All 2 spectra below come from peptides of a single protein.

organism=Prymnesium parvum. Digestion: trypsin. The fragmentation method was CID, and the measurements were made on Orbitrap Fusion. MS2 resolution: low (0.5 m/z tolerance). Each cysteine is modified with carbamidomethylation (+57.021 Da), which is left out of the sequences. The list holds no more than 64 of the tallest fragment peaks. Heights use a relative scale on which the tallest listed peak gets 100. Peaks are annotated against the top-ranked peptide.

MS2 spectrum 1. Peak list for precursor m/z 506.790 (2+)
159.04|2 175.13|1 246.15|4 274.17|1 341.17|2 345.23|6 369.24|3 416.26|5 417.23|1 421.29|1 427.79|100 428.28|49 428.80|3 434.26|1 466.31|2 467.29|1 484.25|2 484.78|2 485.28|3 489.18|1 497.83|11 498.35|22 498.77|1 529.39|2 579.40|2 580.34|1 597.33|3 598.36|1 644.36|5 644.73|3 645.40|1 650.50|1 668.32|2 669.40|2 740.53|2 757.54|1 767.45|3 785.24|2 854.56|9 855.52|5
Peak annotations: 175.13 is y1, 246.15 is y2, 345.23 is y3, 416.26 is y4, 529.39 is y5, 644.36 is y6, 854.56 is y8, 427.79 is y8(2+), 159.04 is b2, 369.24 is b4, 484.25 is b5, 597.33 is b6, 668.32 is b7, 767.45 is b8, 740.53 is y7-NH3, 466.31 is b5-H2O, 579.40 is b6-H2O, 497.83 is parent-H2O(2+), 417.23 is y4 13C, 580.34 is b6-H2O 13C, 598.36 is b6 13C, 855.52 is y8 13C
Sequences that fit:
1. GTPIDIAVAR (confident, 99%)

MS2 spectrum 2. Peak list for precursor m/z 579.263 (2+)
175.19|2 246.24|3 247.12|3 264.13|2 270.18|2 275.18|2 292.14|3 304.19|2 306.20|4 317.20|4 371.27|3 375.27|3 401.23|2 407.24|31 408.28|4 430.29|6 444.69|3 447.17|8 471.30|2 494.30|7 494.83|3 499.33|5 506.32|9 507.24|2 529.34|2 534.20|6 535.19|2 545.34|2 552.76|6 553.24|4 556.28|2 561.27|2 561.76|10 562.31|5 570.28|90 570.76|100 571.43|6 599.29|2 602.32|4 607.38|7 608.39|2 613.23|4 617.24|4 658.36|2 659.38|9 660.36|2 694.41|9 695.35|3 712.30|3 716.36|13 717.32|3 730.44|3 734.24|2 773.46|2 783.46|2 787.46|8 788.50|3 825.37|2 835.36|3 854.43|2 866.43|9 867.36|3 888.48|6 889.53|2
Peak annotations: 175.19 is y1, 306.20 is y2, 407.24 is y3, 506.32 is y4, 607.38 is y5, 304.19 is y5(2+), 694.41 is y6, 866.43 is y8, 292.14 is b2, 275.18 is b2-NH3, 447.17 is b4-NH3, 534.20 is b5-NH3, 734.24 is b7-NH3, 835.36 is b8-NH3, 264.13 is a2, 570.76 is parent-H2O(2+), 408.28 is y3 13C, 507.24 is y4 13C, 535.19 is b5-NH3 13C, 608.39 is y5 13C, 695.35 is y6 13C, 867.36 is y8 13C
Sequences that fit:
1. QYGDSTVTMR (confident, 99%)

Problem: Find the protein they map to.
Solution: inorganic diphosphatase (AB1Y20_020116, A0AB34JWA3).

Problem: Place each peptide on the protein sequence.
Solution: GTPIDIAVAR (22-31), QYGDSTVTMR (32-41).

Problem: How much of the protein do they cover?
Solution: The peptides include 20 of the 476 residues of the protein (4%).